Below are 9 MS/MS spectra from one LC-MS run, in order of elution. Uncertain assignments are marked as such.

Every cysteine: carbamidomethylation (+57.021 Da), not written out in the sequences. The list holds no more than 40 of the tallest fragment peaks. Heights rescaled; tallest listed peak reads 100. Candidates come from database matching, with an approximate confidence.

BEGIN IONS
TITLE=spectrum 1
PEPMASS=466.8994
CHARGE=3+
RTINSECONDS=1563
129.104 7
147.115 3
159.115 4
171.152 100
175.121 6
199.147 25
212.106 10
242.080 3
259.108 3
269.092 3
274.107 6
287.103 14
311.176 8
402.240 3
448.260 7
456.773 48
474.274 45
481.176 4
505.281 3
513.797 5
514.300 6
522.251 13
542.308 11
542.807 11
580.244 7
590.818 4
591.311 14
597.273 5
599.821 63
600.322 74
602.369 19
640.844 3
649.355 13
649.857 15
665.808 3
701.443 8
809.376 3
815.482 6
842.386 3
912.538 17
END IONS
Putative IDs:
1. VSEGIAYEEHHK 0.60
Fragment ions: a2+ = 159.115; y6+ = 842.386; y1+ = 147.115

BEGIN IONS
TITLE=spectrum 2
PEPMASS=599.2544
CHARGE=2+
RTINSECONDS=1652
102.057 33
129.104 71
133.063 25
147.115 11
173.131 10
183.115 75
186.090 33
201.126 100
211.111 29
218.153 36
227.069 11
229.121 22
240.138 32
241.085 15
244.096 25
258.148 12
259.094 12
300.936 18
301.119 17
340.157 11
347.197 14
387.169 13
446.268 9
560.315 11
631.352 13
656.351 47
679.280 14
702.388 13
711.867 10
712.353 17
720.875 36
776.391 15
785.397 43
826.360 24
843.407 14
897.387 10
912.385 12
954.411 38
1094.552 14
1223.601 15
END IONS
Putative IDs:
1. DQGAFCNEEK 0.90
Fragment ions: y1-H2O+ = 129.104; y8+ = 954.411; E immonium = 102.057; b2+ = 244.096; y6+ = 826.360; b3+ = 301.119; y5+ = 679.280; y2-H2O+ = 258.148; b2-NH3+ = 227.069; y1+ = 147.115; y7+ = 897.387

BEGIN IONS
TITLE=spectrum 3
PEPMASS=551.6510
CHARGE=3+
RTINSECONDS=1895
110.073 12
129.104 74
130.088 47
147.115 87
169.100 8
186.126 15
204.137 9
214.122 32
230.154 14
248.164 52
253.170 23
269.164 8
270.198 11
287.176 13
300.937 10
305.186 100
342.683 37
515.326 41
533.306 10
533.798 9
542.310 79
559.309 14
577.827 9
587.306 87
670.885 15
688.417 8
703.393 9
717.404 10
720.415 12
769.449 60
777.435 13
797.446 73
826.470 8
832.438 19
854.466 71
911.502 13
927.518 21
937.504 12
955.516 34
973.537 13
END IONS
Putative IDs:
1. VNVSVHTAKPGM[+15.9949]VIGK 0.90
Fragment ions: y1+ = 147.115; y1-H2O+ = 129.104; y1-NH3+ = 130.088; b2+ = 214.122; y13++ = 670.885; a2+ = 186.126; y15++ = 777.435; H immonium = 110.073; y14++ = 720.415; y7+ = 717.404; y11++ = 577.827; y2+ = 204.137; y14-CH4SO++ = 688.417

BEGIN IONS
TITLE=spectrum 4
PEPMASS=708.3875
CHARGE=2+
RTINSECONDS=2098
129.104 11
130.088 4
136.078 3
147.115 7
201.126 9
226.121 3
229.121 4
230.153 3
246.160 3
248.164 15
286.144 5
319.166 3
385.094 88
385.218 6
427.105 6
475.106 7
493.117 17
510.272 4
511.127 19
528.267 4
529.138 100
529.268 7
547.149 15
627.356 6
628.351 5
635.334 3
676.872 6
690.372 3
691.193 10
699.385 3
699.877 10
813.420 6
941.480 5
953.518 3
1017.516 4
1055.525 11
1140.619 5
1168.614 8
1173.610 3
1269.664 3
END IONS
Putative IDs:
1. RIDIEGEQNITK 0.99
Fragment ions: y2+ = 248.164; b9+ = 1055.525; y1-H2O+ = 129.104; parent-NH3++ = 699.877; b10+ = 1168.614; y1+ = 147.115; b5+ = 627.356; b7+ = 813.420; b8+ = 941.480; a10+ = 1140.619; y1-NH3+ = 130.088; b9++ = 528.267; parent-H2O++ = 699.385; b11+ = 1269.664; y2-H2O+ = 230.153; b11++ = 635.334

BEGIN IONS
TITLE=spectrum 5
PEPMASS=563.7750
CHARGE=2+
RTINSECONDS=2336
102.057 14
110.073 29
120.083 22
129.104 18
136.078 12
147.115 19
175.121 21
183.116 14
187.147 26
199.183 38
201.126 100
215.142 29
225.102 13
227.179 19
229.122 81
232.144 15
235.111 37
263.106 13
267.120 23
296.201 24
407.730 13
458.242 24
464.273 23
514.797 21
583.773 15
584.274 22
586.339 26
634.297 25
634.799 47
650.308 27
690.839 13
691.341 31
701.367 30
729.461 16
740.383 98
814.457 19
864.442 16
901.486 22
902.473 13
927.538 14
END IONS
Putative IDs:
1. DFTISETDAK 0.90
Fragment ions: y2-NH3+ = 201.126; a2+ = 235.111; y6+ = 650.308; F immonium = 120.083; y1+ = 147.115; y8+ = 864.442; b2+ = 263.106

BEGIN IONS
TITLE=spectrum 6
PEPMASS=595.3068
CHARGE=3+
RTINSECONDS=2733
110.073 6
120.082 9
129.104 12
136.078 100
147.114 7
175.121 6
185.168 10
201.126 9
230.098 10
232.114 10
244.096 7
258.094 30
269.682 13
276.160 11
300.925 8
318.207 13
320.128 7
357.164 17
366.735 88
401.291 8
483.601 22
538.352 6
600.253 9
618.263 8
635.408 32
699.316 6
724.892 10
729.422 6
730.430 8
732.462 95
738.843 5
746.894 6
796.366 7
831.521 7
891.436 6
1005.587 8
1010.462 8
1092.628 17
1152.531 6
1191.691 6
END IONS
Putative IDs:
1. GDYPCVSSSVPPHLLR 0.99
Fragment ions: Y immonium = 136.078; y6+ = 732.462; y6++ = 366.735; y5+ = 635.408; int PC = 258.094; y13+++ = 483.601; y10+ = 1092.628; int PCV = 357.164; y4++ = 269.682; y5++ = 318.207; y13++ = 724.892; int PC-CO = 230.098; y3+ = 401.291; y9+ = 1005.587; int PCVSSS = 618.263; y7+ = 831.521; y11+ = 1191.691; H immonium = 110.073; y4+ = 538.352; y1+ = 175.121

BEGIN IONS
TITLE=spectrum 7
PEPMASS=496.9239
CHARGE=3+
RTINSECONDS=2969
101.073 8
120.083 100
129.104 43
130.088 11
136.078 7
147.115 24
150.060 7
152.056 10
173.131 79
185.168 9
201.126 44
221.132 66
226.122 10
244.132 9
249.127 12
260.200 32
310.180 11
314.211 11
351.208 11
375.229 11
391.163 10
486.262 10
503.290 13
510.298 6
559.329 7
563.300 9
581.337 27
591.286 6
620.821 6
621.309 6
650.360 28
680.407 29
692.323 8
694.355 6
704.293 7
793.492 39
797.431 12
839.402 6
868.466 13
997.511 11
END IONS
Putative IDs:
1. TFDKEAFFQDLK 0.99
Fragment ions: F immonium = 120.083; a2+ = 221.132; y1-H2O+ = 129.104; y2+ = 260.200; y5+ = 650.360; y1+ = 147.115; y7+ = 868.466; y4+ = 503.290; y6+ = 797.431; b2+ = 249.127; y1-NH3+ = 130.088; y3+ = 375.229; y8+ = 997.511; y4-NH3+ = 486.262; int DK = 244.132; Q immonium = 101.073; y10++ = 620.821; y11++ = 694.355; b7+ = 839.402
Probably co-isolated: SLLVASIYK (2+), giving b2+ = 201.126; y2+ = 310.180; b3+ = 314.211; y4+ = 510.298; y5+ = 581.337; y6+ = 680.407; y7+ = 793.492

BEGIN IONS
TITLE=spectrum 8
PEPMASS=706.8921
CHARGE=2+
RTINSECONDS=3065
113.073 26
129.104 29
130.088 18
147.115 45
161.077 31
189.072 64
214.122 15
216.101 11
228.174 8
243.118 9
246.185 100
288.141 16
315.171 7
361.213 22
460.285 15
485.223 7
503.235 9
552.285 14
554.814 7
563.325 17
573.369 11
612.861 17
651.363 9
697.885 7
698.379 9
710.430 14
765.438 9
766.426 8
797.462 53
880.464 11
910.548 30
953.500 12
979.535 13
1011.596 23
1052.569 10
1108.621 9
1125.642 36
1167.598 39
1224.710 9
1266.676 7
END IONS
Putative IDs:
1. GMVNTISHLVDVK 0.99
Fragment ions: y2+ = 246.185; b2+ = 189.072; y7+ = 797.462; y1+ = 147.115; b11+ = 1167.598; y10+ = 1125.642; a2+ = 161.077; y8+ = 910.548; y1-H2O+ = 129.104; y9+ = 1011.596; y3+ = 361.213; y1-NH3+ = 130.088; y11++ = 612.861; y10++ = 563.325; b3+ = 288.141; int VN = 214.122; y4+ = 460.285; y6+ = 710.430; b9+ = 953.500; y5+ = 573.369; int NT = 216.101; b10+ = 1052.569; b5+ = 503.235; y11+ = 1224.710; y10-NH3+ = 1108.621; parent-NH3++ = 698.379; y2-H2O+ = 228.174; b5-H2O+ = 485.223; b12+ = 1266.676; y10-NH3++ = 554.814; int VNT = 315.171; parent-H2O++ = 697.885

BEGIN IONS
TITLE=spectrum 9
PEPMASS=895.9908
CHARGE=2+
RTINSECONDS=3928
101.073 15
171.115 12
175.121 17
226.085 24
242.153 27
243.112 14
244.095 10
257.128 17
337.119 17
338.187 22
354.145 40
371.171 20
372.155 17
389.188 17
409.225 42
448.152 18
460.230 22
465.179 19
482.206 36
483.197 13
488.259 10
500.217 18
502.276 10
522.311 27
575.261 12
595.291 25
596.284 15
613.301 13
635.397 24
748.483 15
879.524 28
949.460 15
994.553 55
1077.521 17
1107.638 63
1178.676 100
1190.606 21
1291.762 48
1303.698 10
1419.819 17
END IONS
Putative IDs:
1. ENQQLALDMLLLAYR 0.99
Fragment ions: y10+ = 1178.676; y9+ = 1107.638; y8+ = 994.553; y11+ = 1291.762; y3+ = 409.225; b3-H2O+ = 354.145; b4-H2O+ = 482.206; y7+ = 879.524; y4+ = 522.311; b5-H2O+ = 595.291; b2-H2O+ = 226.085; y5+ = 635.397; y2+ = 338.187; int NQQ = 371.171; b4+ = 500.217; int QQ = 257.128; b3+ = 372.155; y1+ = 175.121; y12+ = 1419.819; Q immonium = 101.073; y6+ = 748.483; int NQ = 243.112; b5+ = 613.301; b2+ = 244.095
Probably co-isolated: VAAVM[+15.9949]ILQNFLDGNRN (2+), giving b2+ = 171.115; b3+ = 242.153; y4+ = 460.230; b5+ = 488.259; y5+ = 575.261; y8+ = 949.460; y9+ = 1077.521; y10+ = 1190.606; y11+ = 1303.698

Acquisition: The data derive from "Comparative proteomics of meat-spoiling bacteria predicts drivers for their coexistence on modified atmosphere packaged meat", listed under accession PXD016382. Experimental condition: material: bacterial cells; medium: meat simulation medium; time: exponential growth phase. Peptides were produced with trypsin as the protease. MS/MS on Q Exactive HF-X, fragmentation by HCD.